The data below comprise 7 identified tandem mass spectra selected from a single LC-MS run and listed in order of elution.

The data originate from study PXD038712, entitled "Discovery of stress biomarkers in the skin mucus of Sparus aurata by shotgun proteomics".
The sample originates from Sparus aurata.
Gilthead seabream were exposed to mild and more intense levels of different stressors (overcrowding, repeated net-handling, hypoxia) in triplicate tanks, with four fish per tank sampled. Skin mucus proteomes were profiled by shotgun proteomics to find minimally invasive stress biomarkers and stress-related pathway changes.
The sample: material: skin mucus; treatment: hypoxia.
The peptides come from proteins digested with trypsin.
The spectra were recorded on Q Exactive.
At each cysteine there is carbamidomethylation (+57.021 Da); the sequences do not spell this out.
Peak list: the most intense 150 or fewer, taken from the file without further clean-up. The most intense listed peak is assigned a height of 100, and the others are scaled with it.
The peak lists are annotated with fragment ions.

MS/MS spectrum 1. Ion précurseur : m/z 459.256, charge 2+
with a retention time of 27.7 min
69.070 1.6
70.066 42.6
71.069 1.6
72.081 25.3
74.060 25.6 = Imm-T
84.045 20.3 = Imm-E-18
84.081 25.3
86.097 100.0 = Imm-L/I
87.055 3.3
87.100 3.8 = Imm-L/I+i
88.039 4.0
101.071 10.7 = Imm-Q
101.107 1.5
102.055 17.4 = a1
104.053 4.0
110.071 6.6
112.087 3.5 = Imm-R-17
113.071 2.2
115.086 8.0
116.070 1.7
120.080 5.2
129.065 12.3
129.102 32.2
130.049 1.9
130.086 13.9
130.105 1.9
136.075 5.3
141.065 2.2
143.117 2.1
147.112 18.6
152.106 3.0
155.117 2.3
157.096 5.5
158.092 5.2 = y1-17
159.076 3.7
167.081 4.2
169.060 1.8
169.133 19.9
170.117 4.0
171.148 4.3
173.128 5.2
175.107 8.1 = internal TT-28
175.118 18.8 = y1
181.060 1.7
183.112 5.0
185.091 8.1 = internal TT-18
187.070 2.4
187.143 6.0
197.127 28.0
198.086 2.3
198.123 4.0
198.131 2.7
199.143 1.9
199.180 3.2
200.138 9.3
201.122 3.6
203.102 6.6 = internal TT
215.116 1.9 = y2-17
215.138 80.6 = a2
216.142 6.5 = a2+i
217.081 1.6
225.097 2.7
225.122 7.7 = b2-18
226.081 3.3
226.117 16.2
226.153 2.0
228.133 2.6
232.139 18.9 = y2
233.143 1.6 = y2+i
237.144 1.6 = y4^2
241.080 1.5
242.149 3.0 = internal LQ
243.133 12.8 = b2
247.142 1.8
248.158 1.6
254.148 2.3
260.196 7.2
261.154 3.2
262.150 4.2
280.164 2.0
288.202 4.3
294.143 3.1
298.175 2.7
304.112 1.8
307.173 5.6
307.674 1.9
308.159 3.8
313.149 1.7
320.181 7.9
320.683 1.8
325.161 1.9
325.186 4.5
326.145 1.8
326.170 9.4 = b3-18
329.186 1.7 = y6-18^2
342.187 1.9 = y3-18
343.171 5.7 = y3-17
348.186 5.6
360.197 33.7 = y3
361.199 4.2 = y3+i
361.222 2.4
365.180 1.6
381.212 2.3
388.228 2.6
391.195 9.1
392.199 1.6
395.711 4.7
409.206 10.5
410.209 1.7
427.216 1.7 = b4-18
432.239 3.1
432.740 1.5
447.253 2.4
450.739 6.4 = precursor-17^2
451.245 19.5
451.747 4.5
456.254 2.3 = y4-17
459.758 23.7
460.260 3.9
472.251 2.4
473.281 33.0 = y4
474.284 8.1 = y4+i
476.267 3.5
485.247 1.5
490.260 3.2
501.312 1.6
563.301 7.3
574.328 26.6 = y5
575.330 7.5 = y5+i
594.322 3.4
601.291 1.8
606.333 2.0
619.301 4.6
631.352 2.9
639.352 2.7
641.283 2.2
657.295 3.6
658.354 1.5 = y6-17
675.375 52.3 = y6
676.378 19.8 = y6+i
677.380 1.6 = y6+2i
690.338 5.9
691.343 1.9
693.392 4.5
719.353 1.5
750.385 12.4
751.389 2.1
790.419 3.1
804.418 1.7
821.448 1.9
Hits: {"EITTLQGR": 0.99}
Mods: none
Formula: C38H68N12O14
Species: Sparus aurata

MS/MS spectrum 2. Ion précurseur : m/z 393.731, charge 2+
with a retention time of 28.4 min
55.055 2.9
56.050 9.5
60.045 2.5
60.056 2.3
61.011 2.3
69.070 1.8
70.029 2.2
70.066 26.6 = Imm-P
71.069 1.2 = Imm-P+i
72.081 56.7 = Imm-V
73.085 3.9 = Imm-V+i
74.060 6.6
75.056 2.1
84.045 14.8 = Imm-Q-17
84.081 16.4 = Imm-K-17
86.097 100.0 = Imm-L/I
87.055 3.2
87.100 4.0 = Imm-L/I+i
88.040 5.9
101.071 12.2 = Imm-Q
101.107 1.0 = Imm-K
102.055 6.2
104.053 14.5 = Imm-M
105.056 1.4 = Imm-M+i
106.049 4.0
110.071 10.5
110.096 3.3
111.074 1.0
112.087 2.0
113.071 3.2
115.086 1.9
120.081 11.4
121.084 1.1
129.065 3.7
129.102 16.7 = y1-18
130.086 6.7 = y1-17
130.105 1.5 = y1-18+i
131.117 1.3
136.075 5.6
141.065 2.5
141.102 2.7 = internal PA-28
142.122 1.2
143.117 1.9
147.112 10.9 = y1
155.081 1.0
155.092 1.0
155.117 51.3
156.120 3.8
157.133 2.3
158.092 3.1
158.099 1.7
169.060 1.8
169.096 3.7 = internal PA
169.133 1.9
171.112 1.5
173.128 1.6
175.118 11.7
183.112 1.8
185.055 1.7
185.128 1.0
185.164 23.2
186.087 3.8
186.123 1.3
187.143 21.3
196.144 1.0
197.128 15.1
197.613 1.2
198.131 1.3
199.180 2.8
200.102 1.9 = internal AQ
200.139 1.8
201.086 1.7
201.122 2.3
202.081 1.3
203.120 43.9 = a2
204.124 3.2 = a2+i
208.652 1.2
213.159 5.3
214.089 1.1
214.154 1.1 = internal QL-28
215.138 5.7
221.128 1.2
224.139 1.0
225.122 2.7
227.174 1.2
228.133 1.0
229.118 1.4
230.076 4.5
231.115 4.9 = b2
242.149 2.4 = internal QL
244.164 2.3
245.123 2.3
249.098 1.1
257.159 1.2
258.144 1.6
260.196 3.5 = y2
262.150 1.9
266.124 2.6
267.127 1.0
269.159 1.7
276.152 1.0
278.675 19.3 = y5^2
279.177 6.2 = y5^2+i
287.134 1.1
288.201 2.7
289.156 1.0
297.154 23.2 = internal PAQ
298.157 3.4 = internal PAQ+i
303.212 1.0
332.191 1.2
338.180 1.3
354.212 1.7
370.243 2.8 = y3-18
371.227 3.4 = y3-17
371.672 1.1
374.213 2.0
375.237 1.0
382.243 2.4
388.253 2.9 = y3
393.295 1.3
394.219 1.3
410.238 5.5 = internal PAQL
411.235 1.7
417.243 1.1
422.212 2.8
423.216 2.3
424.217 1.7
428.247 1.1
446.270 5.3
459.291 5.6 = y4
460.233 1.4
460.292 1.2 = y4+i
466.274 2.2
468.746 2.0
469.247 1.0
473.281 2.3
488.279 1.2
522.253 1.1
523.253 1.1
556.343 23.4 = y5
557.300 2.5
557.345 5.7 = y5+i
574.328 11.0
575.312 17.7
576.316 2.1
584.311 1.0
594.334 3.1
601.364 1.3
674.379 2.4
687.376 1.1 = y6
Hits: {"VMPAQLK": 0.95}
Mods: none
Formula: C35H63N9O9S
Species: Sparus aurata

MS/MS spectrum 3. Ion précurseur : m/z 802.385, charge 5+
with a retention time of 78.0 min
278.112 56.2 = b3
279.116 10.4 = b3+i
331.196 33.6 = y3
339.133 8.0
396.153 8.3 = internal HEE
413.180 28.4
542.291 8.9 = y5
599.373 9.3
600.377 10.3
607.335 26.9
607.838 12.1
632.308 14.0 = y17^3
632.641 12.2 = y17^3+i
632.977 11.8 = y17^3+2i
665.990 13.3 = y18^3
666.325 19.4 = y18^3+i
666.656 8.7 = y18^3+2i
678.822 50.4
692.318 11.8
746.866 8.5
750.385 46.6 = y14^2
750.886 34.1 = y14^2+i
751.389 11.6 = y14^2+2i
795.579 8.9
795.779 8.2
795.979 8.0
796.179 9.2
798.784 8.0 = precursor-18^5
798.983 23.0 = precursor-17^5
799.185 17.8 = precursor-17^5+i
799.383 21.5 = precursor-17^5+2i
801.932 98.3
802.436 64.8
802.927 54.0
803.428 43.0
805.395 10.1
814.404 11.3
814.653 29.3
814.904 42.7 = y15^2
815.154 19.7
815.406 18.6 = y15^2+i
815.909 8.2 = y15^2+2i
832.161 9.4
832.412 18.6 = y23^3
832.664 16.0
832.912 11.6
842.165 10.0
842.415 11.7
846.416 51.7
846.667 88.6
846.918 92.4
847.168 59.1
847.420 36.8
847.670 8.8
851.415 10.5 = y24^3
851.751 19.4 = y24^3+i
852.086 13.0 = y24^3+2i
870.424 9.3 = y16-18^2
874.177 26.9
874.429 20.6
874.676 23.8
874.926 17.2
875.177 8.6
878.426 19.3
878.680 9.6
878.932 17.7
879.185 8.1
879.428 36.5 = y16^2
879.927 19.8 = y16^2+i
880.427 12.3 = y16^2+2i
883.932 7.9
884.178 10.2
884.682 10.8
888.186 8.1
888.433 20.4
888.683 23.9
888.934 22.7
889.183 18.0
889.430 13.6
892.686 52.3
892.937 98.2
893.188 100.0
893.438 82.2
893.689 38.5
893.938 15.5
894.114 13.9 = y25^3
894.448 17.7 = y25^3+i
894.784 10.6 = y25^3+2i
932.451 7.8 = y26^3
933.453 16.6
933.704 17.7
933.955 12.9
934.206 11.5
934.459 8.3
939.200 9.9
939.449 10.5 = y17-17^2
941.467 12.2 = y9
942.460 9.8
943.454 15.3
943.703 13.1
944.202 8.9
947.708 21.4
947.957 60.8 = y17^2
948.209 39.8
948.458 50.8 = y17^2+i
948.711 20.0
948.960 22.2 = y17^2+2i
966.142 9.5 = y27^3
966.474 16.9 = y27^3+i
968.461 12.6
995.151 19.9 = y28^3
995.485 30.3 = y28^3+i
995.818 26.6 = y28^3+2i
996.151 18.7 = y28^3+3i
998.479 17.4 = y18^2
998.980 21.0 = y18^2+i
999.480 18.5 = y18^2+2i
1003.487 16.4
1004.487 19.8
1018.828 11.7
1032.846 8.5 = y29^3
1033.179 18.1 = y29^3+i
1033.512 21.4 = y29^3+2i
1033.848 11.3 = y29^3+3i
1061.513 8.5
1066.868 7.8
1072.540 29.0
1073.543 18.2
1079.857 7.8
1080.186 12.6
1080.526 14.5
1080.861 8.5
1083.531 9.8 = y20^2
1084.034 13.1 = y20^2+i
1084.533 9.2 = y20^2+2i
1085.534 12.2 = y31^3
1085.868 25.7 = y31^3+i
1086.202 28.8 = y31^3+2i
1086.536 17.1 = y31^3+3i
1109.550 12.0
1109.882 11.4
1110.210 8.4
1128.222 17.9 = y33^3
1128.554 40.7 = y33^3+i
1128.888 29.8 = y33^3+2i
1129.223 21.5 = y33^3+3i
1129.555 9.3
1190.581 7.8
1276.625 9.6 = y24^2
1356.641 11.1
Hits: {"GYGYGQGAGTLSTDKGESLGITHEEPAPHRPTSNPNPSK": 0.99}
Mods: none
Formula: C171H263N51O61
Species: Sparus aurata

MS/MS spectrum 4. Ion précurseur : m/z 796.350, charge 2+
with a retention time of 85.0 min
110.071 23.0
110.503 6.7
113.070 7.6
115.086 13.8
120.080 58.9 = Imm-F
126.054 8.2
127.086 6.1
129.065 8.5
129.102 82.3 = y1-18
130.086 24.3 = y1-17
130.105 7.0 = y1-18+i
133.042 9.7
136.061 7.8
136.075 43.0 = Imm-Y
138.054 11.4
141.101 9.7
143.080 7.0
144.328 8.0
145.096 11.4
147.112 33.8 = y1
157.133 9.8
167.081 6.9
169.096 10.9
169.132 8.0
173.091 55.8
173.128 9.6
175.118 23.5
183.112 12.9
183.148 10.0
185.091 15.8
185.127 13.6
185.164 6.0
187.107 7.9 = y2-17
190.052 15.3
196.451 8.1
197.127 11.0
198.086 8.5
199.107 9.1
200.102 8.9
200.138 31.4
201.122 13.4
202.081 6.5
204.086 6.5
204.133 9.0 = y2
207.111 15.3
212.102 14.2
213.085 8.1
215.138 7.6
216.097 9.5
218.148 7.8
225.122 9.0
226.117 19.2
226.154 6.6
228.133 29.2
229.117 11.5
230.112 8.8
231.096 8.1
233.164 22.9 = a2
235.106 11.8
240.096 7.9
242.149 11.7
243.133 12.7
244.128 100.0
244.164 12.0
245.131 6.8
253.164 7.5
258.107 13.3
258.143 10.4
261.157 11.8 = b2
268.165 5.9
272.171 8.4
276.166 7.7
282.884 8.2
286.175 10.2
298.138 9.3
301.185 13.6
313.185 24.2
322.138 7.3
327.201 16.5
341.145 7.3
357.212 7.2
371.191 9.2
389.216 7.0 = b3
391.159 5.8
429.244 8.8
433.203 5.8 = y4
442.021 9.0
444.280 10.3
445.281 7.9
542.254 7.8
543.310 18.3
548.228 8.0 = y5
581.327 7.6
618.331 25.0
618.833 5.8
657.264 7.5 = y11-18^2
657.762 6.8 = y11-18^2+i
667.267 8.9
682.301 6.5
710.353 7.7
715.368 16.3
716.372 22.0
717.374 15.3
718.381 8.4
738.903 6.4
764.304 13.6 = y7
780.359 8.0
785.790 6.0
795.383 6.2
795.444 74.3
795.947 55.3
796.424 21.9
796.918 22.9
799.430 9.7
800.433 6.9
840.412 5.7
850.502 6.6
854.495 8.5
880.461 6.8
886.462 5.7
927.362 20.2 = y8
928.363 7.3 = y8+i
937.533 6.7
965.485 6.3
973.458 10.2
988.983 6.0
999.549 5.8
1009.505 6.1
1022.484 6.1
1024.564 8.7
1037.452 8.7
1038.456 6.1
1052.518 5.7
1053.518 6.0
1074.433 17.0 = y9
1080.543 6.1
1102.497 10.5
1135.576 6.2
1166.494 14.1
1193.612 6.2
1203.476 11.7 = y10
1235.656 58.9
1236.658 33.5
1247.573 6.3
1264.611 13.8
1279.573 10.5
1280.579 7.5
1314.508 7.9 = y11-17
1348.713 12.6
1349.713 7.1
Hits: {"FLQEFYSEDDNGK": 0.99}
Mods: none
Formula: C71H98N16O26
Species: Sparus aurata

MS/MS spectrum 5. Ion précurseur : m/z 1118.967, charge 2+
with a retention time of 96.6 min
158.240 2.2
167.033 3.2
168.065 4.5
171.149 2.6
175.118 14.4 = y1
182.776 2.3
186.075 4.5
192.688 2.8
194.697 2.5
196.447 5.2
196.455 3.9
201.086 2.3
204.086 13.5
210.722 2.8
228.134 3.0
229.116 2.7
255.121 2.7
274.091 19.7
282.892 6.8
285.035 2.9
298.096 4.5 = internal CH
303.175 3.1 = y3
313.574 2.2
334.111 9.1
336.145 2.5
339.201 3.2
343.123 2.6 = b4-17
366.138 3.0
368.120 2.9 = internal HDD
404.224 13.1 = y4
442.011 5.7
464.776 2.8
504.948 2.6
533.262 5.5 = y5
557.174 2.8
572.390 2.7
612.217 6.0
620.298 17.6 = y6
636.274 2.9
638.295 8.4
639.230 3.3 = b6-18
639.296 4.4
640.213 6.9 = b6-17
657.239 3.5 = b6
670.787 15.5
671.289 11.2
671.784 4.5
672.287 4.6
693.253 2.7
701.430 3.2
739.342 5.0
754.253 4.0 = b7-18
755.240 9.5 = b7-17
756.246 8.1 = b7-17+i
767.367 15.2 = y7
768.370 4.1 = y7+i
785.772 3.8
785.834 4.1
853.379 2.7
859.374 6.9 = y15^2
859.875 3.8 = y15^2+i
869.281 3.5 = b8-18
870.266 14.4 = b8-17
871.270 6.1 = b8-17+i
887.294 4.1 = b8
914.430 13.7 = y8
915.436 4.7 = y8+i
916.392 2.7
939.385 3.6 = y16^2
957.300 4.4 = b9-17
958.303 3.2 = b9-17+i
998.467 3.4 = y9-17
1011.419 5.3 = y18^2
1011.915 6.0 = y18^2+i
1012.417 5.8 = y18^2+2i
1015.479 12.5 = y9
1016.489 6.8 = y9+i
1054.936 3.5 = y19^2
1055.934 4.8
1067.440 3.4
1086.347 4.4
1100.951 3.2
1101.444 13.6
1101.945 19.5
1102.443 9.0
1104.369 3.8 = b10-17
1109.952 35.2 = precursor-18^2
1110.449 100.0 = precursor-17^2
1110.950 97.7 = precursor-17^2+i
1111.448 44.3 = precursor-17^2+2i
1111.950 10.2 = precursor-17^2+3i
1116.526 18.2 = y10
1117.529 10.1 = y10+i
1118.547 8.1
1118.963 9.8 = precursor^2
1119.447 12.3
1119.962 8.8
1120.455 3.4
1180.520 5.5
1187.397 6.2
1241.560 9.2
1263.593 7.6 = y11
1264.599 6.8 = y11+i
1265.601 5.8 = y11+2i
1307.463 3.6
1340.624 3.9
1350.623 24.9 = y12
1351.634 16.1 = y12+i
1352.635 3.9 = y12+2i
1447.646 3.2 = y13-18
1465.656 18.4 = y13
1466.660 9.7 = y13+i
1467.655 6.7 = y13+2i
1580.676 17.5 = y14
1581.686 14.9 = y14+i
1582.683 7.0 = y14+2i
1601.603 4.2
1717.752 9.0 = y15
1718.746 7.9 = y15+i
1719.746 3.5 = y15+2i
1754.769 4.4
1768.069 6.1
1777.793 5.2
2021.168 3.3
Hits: {"QSGSCHDDSFTTFFSETGAR": 0.99}
Mods: only the fixed ones
Formula: C93H133N27O36S
Species: Sparus aurata

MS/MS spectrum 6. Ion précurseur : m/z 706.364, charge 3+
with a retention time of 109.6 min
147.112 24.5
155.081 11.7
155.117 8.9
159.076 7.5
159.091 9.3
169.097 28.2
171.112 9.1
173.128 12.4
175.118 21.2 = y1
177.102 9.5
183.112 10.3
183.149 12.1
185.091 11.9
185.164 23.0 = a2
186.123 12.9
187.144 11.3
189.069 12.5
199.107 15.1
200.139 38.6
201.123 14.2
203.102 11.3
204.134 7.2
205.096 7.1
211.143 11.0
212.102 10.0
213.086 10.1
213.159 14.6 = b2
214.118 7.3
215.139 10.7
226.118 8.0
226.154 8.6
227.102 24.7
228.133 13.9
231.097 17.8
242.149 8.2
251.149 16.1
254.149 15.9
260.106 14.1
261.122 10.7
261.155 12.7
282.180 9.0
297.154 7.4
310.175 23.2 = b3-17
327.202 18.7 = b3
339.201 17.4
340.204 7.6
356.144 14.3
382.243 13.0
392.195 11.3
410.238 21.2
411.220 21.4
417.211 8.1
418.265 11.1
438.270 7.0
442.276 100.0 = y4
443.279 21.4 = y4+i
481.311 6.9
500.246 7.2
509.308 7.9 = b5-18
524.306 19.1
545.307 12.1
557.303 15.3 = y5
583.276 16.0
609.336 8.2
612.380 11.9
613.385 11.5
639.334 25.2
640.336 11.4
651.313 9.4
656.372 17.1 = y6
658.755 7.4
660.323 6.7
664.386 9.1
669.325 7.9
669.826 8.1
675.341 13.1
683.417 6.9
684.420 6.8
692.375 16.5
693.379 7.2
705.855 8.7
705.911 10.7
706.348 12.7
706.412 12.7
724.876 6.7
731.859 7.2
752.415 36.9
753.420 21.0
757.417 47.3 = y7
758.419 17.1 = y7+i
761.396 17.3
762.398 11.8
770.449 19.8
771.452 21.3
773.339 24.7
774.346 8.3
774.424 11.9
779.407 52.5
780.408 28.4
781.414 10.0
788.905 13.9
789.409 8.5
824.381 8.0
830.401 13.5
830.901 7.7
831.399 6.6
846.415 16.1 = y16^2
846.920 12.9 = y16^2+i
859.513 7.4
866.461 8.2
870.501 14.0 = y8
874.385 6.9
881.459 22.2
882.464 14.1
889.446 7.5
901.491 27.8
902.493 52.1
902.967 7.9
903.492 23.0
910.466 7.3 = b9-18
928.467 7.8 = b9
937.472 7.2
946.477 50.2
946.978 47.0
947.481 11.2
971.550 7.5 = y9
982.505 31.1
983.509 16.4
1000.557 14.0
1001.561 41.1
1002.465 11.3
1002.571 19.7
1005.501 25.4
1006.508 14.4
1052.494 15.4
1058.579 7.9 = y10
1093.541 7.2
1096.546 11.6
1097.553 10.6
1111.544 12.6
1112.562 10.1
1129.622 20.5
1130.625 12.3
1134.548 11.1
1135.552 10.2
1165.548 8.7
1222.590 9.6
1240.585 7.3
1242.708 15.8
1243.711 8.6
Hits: {"LVNVTNASEMSTLTVDPAVR": 0.90}
Mods: none
Formula: C89H153N25O32S
Species: Sparus aurata

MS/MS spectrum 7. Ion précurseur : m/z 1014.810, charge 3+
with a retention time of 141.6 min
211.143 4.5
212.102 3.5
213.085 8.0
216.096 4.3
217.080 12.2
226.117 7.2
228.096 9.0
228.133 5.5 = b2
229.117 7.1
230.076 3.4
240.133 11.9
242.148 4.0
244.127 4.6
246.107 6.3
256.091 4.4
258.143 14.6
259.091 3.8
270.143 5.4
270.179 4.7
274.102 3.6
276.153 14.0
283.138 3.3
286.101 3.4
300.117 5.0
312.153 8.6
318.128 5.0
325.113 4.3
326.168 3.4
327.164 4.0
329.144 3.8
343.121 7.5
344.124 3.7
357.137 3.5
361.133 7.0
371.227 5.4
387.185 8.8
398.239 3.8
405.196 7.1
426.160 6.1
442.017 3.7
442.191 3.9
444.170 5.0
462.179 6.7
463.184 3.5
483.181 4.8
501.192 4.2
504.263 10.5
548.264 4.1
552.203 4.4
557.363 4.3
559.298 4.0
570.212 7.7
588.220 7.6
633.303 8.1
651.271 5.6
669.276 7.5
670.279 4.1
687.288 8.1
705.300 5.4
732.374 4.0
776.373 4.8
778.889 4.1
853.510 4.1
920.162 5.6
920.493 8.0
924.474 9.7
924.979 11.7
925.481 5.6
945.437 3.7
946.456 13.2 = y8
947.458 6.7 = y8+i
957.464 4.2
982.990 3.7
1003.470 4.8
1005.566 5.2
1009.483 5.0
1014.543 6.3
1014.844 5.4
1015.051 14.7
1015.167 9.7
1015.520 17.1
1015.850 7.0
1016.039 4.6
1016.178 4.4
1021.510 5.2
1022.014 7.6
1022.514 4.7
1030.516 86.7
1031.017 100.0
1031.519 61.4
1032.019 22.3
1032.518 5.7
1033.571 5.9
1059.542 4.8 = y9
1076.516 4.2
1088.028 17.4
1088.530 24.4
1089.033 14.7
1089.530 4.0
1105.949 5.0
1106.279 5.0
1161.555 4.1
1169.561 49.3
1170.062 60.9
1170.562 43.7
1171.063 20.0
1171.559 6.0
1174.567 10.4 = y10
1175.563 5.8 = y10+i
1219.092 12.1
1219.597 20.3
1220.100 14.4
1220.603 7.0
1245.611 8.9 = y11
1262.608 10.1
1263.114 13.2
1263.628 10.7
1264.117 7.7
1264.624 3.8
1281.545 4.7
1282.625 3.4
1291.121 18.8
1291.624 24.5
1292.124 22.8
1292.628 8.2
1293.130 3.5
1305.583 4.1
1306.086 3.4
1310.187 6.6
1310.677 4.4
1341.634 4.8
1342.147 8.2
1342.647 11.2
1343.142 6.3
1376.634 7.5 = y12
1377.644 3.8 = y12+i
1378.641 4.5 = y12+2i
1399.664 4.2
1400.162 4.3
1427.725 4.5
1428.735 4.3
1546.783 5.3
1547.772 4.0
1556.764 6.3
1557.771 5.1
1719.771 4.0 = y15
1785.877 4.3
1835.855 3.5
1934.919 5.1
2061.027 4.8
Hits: {"QVHENMDIDKIDDLMADITEQQDVAR": 0.90}
Mods: none
Formula: C125H204N36O48S2
Species: Sparus aurata